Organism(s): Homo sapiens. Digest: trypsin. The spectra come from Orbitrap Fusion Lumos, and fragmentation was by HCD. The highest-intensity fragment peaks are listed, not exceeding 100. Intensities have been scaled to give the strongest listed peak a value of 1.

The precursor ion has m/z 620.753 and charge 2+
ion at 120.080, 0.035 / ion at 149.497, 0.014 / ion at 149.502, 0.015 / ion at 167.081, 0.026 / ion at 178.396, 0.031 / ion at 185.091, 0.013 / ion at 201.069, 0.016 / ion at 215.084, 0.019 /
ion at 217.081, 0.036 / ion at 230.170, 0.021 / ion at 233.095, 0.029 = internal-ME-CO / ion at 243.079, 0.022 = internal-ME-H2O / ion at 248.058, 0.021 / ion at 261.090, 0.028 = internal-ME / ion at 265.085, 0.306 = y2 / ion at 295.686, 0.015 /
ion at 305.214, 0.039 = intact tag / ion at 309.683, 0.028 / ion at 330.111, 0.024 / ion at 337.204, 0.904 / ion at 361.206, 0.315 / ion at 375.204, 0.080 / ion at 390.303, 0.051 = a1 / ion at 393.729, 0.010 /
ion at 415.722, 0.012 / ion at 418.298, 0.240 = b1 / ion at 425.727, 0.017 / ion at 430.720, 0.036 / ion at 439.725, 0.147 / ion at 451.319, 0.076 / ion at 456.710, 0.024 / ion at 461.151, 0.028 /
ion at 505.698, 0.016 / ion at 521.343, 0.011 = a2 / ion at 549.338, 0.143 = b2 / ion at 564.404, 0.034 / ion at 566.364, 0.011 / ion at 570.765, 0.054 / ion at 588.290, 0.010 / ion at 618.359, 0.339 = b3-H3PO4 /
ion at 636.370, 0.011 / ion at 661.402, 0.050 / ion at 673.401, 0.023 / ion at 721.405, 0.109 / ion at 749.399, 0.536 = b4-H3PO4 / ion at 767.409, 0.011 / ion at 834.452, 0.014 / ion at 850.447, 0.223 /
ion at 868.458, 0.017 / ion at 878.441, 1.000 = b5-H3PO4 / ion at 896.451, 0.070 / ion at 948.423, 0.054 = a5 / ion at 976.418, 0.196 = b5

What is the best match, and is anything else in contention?
[+304.2071]-LMS[+79.9663]MEMD
Confidence: almost certain

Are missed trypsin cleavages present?
Missed sites: 0.

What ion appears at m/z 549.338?
The signal at m/z 549.338 corresponds to b2, namely the first 2 residues (LM), charge 1+.

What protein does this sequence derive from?
Prostaglandin F2 receptor negative regulator (PTGFRN, Q9P2B2), residues 873 to 879.